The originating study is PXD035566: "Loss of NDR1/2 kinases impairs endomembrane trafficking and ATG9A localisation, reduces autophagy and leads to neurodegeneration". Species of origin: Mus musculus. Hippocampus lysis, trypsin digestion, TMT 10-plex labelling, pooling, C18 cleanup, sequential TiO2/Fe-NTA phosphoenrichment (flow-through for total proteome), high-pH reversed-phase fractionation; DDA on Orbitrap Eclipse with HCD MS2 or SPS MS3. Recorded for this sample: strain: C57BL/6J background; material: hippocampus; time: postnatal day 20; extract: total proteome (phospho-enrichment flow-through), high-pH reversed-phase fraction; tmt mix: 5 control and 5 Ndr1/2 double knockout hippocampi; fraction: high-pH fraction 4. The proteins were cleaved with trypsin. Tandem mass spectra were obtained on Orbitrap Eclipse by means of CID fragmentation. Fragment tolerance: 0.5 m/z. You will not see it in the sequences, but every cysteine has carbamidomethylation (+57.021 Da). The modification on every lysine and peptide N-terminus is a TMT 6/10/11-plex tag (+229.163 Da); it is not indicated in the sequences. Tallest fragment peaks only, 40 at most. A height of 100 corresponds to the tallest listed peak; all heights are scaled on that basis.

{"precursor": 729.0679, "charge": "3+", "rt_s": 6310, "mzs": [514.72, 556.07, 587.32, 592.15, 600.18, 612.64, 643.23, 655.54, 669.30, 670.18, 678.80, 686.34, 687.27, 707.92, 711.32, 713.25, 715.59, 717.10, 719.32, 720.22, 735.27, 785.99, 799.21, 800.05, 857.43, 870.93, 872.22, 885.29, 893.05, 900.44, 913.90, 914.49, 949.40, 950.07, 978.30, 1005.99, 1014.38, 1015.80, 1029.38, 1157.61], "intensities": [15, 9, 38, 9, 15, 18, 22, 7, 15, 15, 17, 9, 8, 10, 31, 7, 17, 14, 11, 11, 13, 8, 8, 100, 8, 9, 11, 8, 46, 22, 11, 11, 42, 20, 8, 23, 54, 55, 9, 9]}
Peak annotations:
587.32  y4
900.44  y7 +ALE
1029.38  y8 +E
1157.61  y9 +Q
857.43  y14^2
913.90  y15^2 +L
600.18  b3 +ELQ
872.22  b6 +SQG
514.72  b7^2 +R
643.23  b9^2 +QE
678.80  b10^2 +A
735.27  b11^2 +L
800.05  b12^2 +E
893.05  b13^2 +W
949.40  b14^2 +L
1005.99  b15^2 +I
669.30  b4-H2O
Sequences that fit:
#1 ELQSQGRQEALEWLIR	very strong
Formula: C93[13C]4H158N27[15N]O29
Bonds covered: 13 of 15
From protein: Xaa-Pro aminopeptidase 1 (Xpnpep1, Q6P1B1)
Location: 599-614
Organism: Mus musculus
Precursor neutral mass: 2184.182 Da